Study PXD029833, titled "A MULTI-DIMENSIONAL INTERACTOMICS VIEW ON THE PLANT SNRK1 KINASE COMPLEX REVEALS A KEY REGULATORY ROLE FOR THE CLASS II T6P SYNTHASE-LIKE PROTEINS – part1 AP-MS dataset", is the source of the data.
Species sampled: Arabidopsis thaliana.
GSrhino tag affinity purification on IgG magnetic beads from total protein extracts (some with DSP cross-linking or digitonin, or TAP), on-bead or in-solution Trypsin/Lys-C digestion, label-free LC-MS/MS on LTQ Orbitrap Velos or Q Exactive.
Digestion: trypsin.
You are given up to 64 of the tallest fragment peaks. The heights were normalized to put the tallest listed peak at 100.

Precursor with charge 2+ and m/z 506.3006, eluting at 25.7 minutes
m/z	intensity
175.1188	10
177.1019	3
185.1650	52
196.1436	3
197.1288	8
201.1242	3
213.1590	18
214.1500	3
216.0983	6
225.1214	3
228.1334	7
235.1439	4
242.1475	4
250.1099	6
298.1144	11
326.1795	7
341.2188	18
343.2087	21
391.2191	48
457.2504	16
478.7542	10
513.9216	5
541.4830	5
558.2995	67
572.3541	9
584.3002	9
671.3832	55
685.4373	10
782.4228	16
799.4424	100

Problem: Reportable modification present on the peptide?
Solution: The answer is no.

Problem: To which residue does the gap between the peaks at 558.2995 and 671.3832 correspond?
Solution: The gap is 113.0837, which matches leucine or isoleucine (L/I), residue mass 113.0841.

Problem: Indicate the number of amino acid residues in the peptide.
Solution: A total of 9 residues.

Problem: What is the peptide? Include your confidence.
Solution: LVQITNPAR (prob. 99%)

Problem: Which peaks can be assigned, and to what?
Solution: 175.12 is y1, 185.17 is a2, 213.16 is b2, 216.10 is internal-TN, 228.13 is internal-VQ, 242.15 is internal-QI, 326.18 is y3-NH3, 341.22 is b3, 343.21 is y3, 391.22 is y7-H2O++, 457.25 is y4, 558.30 is y5, 671.38 is y6, 782.42 is y7-NH3, 799.44 is y7

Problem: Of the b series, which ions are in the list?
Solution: b2 and b3.

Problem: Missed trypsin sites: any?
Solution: No missed sites.

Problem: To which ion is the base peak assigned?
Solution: m/z 799.4424 = y7; the last 7 residues (QITNPAR), charge 1+.